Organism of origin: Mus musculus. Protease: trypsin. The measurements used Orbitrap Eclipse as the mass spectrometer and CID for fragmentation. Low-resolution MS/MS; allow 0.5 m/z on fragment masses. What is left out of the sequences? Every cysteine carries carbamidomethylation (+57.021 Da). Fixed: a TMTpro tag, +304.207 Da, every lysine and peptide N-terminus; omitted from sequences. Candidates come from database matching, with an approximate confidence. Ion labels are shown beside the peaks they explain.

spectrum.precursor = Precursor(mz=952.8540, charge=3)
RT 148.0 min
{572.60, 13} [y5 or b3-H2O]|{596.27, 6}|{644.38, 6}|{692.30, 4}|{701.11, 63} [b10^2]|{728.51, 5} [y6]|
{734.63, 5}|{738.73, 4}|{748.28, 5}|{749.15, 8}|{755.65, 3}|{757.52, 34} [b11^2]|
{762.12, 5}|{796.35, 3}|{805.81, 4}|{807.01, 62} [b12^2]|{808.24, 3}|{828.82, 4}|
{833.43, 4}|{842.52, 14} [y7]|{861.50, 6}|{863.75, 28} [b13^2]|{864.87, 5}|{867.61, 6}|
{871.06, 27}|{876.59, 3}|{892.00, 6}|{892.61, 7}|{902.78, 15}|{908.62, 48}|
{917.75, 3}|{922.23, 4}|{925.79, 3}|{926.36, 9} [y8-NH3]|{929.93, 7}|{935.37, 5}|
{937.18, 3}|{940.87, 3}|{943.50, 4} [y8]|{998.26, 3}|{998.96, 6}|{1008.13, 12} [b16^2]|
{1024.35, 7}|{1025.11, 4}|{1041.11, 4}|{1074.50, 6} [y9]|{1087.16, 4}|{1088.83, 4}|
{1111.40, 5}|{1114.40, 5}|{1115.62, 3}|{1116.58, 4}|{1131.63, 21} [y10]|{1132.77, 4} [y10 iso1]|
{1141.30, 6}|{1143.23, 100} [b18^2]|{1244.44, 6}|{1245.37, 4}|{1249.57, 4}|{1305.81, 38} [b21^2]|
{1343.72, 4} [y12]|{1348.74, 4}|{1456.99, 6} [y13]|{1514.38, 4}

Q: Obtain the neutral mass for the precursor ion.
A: 2855.540 Da, i.e. (m/z − 1.00728) × 3.

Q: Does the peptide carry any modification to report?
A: No, none.

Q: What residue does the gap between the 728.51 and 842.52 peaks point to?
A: The separation is 114.01, consistent with asparagine (N) at residue mass 114.04.

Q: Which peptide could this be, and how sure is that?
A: IDGVEQLNNILVIGMTNRPDLID
Confidence: 99%
Also possible: n/a

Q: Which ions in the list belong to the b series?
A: b10, b11, b12, b13, b16, b18 and b21.

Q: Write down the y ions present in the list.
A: y6, y7, y8, y9, y10, y12 and y13.